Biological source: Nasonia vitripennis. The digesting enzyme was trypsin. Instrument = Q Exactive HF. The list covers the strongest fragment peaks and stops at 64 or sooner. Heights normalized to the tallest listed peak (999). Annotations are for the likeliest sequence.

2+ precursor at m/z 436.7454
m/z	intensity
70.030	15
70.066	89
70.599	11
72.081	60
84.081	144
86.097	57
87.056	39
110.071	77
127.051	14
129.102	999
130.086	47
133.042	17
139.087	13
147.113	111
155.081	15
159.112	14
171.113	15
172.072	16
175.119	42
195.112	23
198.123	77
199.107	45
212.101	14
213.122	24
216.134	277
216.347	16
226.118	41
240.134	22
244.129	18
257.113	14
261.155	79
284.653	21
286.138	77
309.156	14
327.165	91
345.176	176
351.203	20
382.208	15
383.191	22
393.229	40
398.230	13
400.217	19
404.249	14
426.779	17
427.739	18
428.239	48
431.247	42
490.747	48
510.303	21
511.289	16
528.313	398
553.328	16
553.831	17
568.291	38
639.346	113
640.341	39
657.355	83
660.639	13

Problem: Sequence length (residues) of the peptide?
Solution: Peptide length = 8 residues.

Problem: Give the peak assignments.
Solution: 70.066 (P immonium), 84.081 (K-NH3 immonium), 86.097 (L/I immonium), 87.056 (N immonium), 129.102 (y1-H2O), 130.086 (y1-NH3), 147.113 (y1), 155.081 (internal-PG), 171.113 (internal-GL), 198.123 (b2-H2O), 199.107 (b2-NH3), 216.134 (b2), 244.129 (y2-NH3), 261.155 (y2), 327.165 (b3-H2O), 345.176 (b3), 382.208 (internal-PGLN), 393.229 (y7++), 427.739 (parent-H2O++), 511.289 (y5-NH3), 528.313 (y5), 639.346 (y6-H2O), 657.355 (y6)

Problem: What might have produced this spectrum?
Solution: SKEPGLNK (very high, 99%)

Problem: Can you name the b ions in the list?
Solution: b2 and b3.

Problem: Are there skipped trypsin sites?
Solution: 1, C-terminal to K2.

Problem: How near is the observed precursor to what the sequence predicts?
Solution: The deviation from the calculated m/z of 436.7454 is -0.1 ppm.

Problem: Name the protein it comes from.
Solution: Xaa-Pro dipeptidase (A0A7M7QEH8), residues 453 to 460 (shared; other genes: 1).